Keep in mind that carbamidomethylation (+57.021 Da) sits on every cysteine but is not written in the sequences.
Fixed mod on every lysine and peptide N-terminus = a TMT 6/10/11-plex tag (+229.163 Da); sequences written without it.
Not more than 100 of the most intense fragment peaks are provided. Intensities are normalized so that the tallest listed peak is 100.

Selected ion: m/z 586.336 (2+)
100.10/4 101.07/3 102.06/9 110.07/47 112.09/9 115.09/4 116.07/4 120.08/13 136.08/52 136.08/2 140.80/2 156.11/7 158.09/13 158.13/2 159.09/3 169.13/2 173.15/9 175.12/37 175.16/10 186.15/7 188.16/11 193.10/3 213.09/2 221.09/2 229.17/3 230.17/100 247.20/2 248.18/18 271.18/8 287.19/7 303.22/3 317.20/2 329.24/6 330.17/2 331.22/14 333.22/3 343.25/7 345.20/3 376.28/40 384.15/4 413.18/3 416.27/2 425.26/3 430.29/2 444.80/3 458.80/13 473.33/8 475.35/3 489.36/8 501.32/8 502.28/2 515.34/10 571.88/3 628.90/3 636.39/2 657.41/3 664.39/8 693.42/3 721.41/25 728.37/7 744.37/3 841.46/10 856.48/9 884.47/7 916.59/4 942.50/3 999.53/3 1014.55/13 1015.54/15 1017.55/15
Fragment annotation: y1 at 175.12, y6 at 728.37, y7 at 841.46, b1 at 331.22, b3 at 501.32, b4 at 664.39, b5 at 721.41, b6 at 884.47, y1-NH3 at 158.09, y2-NH3 at 271.18, a1 at 303.22, a3 at 473.33, a4 at 636.39, a5 at 693.42, a6 at 856.48, int YGY at 384.15, Imm-R-NH3 at 112.09, Imm-Y at 136.08, whole tag at 230.17
Candidates:
  TIGYGYIR | 0.99
Modified residues: only the fixed ones; Elemental formula: C52[13C]4H87N12[15N]O14; Bond coverage: 7 of 7; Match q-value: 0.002; Source protein: Sarcosine dehydrogenase, mitochondrial isoform X1 (sardh, A0AC58GJ37); Residues: 861-868; Neutral mass: 1170.657 Da

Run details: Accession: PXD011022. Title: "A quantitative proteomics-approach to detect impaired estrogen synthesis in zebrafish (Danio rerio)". The sample was obtained from Danio rerio. Recorded for this sample: material: testis; time: 21 days exposure. Proteolytic enzyme: trypsin. The instrument was Q Exactive.